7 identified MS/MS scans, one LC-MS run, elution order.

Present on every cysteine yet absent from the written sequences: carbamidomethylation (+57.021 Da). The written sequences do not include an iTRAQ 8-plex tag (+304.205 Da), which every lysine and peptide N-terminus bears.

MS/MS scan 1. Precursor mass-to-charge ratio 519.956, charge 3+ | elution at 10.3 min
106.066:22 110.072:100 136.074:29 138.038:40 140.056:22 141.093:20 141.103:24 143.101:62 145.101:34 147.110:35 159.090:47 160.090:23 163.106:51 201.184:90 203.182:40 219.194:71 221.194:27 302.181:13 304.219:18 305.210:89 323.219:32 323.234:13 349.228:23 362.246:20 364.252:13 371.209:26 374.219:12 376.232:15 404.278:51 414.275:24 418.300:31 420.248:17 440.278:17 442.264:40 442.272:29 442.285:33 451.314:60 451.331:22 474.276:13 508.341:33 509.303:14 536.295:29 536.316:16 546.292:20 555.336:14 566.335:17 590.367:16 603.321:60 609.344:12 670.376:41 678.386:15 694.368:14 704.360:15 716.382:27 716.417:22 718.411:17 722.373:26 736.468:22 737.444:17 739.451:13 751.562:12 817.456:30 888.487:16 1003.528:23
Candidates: {"HIDATLGSGNLR": "fairly high"}
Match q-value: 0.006 | Neutral mass: 1556.846 Da
Assignments: 110.072 is Imm-H, 305.210 is whole tag, 371.209 is b4²⁺, 414.275 is a1, 442.272 is b1, 546.292 is y5, 603.321 is y6, 670.376 is b3, 716.417 is y7, 817.456 is y8, 888.487 is y9, 1003.528 is y10

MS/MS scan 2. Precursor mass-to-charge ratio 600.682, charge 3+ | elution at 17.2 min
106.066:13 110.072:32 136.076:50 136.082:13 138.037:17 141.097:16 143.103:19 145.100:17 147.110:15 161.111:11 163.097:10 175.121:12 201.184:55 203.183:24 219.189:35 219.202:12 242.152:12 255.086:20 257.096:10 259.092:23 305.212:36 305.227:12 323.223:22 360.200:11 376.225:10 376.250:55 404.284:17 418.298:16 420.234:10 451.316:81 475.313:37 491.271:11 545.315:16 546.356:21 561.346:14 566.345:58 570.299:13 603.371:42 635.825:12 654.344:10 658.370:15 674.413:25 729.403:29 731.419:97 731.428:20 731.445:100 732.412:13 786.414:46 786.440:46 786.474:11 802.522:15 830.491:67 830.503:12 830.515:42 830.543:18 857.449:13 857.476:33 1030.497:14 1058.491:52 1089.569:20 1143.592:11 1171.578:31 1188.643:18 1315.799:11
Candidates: {"AVAGAGVLAGYDK": "high"}
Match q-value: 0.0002 | Neutral mass: 1799.024 Da
Assignments: 136.076 is Imm-Y, 242.152 is int LAG, 305.212 is whole tag, 376.250 is b1, 420.234 is y5-H2O²⁺, 451.316 is y1, 475.313 is b2, 546.356 is b3, 566.345 is y2, 603.371 is b4, 674.413 is b5, 729.403 is y3, 731.428 is b6, 786.440 is y4, 830.503 is b7, 857.476 is y5

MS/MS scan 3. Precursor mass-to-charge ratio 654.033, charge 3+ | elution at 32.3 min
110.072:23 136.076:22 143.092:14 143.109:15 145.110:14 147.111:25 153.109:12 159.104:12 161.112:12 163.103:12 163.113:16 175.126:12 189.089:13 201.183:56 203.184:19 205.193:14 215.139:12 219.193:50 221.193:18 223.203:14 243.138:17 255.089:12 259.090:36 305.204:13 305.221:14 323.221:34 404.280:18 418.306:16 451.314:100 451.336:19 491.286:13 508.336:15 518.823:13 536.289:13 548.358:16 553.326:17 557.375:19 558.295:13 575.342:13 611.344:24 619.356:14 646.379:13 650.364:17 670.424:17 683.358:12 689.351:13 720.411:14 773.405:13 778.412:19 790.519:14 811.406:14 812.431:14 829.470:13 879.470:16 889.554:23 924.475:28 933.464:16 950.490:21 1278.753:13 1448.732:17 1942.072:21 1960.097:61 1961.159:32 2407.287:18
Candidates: {"RLPFAFLEEIHQR": "fairly high"}
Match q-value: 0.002 | Neutral mass: 1959.077 Da
Assignments: 110.072 is Imm-H, 518.823 is b6²⁺, 536.289 is y8²⁺, 553.326 is y4, 557.375 is b2-NH3, 811.406 is y6, 829.470 is b11²⁺, 889.554 is b5, 924.475 is y7, 1278.753 is b8, 1960.097 is parent

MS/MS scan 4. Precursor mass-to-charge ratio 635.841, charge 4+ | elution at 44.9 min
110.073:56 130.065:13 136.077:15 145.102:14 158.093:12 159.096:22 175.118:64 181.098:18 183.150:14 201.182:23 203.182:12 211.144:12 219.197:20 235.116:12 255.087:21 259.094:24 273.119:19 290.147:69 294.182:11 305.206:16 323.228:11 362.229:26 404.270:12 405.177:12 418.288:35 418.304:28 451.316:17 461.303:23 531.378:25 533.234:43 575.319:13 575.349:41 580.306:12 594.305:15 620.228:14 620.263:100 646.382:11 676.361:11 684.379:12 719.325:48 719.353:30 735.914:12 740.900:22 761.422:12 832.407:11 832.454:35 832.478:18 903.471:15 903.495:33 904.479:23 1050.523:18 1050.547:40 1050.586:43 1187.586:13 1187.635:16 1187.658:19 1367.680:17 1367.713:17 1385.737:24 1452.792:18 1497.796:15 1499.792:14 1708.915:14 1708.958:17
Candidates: {"GVNWAAFHPTLPLIVSGADDR": "high"}
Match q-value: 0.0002 | Neutral mass: 2539.335 Da
Assignments: 110.073 is Imm-H, 158.093 is y1-NH3, 175.118 is y1, 183.150 is int LP-CO, 211.144 is int LP, 273.119 is y2-NH3, 290.147 is y2, 362.229 is b1, 405.177 is y3, 461.303 is b2, 533.234 is y5, 575.349 is b3, 594.305 is b8²⁺, 620.263 is y6, 719.325 is y7, 740.900 is b11-H2O²⁺, 761.422 is b4, 832.407 is y8, 832.454 is b5, 903.495 is b6, 1050.586 is b7, 1187.635 is b8, 1367.713 is b10-H2O, 1385.737 is b10, 1708.915 is y16, 1708.958 is b13

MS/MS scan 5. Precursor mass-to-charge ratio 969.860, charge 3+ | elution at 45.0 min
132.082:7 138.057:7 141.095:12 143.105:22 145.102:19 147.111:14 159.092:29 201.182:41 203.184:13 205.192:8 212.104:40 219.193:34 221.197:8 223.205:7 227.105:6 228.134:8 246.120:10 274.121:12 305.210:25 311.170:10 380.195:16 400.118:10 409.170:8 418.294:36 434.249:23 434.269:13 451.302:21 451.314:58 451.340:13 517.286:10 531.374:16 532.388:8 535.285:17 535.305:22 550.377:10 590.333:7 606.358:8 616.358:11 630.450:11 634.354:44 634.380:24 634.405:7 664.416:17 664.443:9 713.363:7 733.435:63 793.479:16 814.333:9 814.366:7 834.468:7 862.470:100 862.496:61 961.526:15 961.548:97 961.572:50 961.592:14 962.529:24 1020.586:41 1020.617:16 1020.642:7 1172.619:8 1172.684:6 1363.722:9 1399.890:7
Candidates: {"ETVVEVPNVSWDDIGGLENVK": "high"}
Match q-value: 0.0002 | Neutral mass: 2906.558 Da
Assignments: 159.092 is Imm-W, 228.134 is int IGG, 305.210 is whole tag, 311.170 is int VPN, 434.249 is b1, 451.314 is y1, 517.286 is b2-H2O, 535.305 is b2, 550.377 is y2, 616.358 is b3-H2O, 634.380 is b3, 664.416 is y3, 733.435 is b4, 793.479 is y4, 862.470 is b5, 961.548 is b6, 1020.586 is y7, 1172.619 is b8, 1363.722 is y10

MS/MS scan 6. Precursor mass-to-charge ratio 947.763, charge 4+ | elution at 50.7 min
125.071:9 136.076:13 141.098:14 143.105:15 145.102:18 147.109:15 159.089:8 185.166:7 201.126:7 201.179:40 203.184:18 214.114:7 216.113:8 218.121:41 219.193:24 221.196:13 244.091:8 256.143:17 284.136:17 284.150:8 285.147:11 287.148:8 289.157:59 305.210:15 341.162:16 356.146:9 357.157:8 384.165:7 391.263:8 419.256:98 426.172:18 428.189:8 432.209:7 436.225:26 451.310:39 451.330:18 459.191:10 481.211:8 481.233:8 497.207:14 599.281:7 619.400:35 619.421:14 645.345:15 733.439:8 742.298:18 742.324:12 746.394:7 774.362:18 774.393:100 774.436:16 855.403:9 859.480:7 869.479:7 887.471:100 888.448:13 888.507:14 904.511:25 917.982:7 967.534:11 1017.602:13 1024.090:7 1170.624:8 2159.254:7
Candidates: {"NPEEIPWGSAGADIIVESTGVFTDKDK": "fairly high"}
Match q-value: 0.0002 | Neutral mass: 3787.023 Da
Assignments: 159.089 is Imm-W, 244.091 is int GAD, 305.210 is whole tag, 341.162 is int PWG, 356.146 is int PEE, 391.263 is a1, 419.256 is b1, 428.189 is int PWGS, 451.310 is y1, 645.345 is b3, 746.394 is a4, 774.393 is b4, 859.480 is a5, 869.479 is b5-H2O, 887.471 is b5, 967.534 is y12²⁺, 1024.090 is y13²⁺, 1170.624 is b7

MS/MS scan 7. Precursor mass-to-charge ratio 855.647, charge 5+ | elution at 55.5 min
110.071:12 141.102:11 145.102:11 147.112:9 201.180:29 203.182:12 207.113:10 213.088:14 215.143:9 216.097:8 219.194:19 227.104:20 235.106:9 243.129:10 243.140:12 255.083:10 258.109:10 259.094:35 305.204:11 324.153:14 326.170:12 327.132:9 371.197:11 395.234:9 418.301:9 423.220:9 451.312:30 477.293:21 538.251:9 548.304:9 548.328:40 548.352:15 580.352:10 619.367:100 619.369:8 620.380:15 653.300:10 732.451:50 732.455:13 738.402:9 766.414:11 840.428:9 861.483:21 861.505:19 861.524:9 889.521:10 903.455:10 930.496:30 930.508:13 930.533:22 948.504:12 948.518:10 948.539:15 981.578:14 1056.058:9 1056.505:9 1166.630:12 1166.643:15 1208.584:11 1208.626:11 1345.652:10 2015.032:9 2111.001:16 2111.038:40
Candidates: {"TAAAIESFALEQLETNVAPPEVTELHGPDVMEEK": "fairly high"}
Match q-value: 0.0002 | Neutral mass: 4273.199 Da
Assignments: 110.071 is Imm-H, 324.153 is int PPE, 326.170 is int PEV, 423.220 is int PPEV, 451.312 is y1, 477.293 is b2, 548.328 is b3, 580.352 is y2, 619.369 is b4, 732.455 is b5, 840.428 is y4, 861.505 is b6, 930.508 is b7-H2O, 948.539 is b7, 1166.630 is b9, 1208.626 is y8, 1345.652 is y9, 2111.038 is y16

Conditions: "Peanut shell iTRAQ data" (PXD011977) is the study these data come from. Sample from Arachis hypogaea. Sample details: run type: fraction series; material: shell; extract: high-pH reversed-phase peptide fraction; itraq channels: mixed treatment conditions. For digestion, trypsin was used. Spectra from TripleTOF 5600.